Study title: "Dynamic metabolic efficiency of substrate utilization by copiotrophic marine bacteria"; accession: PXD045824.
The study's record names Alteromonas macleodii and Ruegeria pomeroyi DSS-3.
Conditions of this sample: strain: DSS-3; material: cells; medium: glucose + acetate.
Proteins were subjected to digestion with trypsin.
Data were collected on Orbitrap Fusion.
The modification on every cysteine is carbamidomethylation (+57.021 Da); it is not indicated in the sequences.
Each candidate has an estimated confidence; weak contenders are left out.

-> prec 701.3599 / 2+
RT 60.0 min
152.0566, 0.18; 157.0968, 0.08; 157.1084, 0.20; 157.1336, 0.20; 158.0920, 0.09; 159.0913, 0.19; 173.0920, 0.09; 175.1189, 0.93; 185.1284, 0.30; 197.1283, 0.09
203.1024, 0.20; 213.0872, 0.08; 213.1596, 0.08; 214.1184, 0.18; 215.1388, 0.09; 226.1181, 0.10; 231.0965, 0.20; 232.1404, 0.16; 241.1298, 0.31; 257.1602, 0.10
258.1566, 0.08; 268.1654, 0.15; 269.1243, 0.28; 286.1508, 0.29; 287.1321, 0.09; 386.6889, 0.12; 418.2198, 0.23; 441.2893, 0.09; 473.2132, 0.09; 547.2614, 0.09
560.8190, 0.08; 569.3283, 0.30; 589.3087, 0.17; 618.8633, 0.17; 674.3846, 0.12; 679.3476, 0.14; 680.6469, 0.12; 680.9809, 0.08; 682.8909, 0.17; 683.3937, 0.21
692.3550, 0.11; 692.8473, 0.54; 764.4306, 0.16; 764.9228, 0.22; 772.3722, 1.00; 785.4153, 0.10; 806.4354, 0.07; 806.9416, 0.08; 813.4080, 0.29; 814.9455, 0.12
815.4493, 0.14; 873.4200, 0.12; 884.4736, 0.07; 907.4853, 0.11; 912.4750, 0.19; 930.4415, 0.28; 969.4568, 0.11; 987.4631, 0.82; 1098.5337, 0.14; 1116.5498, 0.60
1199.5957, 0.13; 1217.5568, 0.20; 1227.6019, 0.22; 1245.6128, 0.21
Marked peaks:
  175.1189 y1
  692.8473 precursor-NH3(2+)
  286.1508 b2
  813.4080 b7
  269.1243 b2-NH3
  1227.6019 b10
  1245.6128 y10
  157.1084 y1-H2O
  159.0913 imm W
  912.4750 b8
  589.3087 y4
  692.3550 precursor-H2O(2+)
  785.4153 a7
  287.1321 y2-NH3
  158.0920 y1-NH3
  473.2132 y3-NH3
  258.1566 a2
Rank 1: REPVTTEVWER
How sure: 0.99
Elemental formula: C61H96N18O20 | Calculated mass: 1400.7048 Da | Mass error: +0.3 ppm | Intensity explained: 31% | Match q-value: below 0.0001 | Taxon: Ruegeria pomeroyi | Neutral mass: 1400.705 Da | Order not shown by the fragments: P3-E7, W9-E10
Probably mixed in: LATEGGTPQEWGR, charge 2, m/z 701.34; its peaks: b2 185.1284, y2 232.1404, y3 418.2198, y4 547.2614, y6 772.3722, y7 873.4200, y8 930.4415, y9 987.4631, y11 1217.5568